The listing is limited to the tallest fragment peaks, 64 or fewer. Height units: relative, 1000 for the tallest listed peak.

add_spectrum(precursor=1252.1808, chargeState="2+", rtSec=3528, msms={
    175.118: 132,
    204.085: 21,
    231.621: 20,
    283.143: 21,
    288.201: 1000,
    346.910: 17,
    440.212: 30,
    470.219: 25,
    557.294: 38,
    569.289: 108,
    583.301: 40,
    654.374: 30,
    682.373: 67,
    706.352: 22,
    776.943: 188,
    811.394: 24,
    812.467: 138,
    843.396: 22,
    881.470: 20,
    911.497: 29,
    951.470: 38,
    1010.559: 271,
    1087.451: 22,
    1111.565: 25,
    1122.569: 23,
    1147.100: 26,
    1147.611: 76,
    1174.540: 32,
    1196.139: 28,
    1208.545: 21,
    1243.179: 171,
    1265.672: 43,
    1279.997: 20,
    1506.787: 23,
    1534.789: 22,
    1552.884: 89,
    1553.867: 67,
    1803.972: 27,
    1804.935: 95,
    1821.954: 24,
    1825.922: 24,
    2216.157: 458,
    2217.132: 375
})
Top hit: IPASDVVPGDVVVLGTGDRVPGDIR
How sure: 0.90
Other possibilities: none found
Calculated mass: 2502.3442 Da; Mass error: +1.1 ppm; Explained intensity: 76%; Bonds covered: 10 of 24; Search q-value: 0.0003; Protein: Cation-transporting P-type ATPase N-terminal domain-containing protein (PHATRDRAFT_23629, B7GCD8); Residues: 159-183; Protein's organism: Phaeodactylum tricornutum; Observed mass: 2502.347 Da
Assignments:
* 175.12 = y1
* 288.20 = y2
* 470.22 = internal PASDV
* 557.29 = y5
* 569.29 = internal PASDVV
* 583.30 = b6
* 654.37 = a7
* 682.37 = b7
* 776.94 = y15^2
* 812.47 = y7
* 911.50 = y18^2
* 951.47 = b10
* 1010.56 = y20^2
* 1111.57 = y22^2
* 1147.10 = y23^2
* 1243.18 = parent-H2O^2
* 1552.88 = y15
* 1803.97 = y18-H2O
* 1804.94 = y18-NH3
* 1821.95 = y18
* 2216.16 = b23

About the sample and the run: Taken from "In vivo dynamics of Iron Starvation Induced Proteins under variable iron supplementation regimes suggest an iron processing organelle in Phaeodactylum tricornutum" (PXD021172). Sample species: Phaeodactylum tricornutum. Experimental condition: material: cells. Digestion was done with trypsin. Mass spectrometer: Q Exactive Plus.